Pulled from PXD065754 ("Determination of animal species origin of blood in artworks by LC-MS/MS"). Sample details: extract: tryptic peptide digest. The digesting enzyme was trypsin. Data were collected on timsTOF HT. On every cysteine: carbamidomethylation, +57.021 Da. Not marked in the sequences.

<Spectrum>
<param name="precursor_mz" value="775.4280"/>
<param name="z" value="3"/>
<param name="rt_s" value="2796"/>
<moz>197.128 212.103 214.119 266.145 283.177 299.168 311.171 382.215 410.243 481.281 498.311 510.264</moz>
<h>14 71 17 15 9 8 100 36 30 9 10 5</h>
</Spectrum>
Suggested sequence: VPNVAQPSVPVAAGPVVRPCPGR
Confidence: possible, 40%
Next best: none of these - possible, 60%
Measured neutral mass: 2323.262 Da
Fragment matches:
197.128	b2
212.103	int. PN
214.119	int. NV
283.177	a3
311.171	b3
410.243	b4
481.281	b5
510.264	int. PNVAQ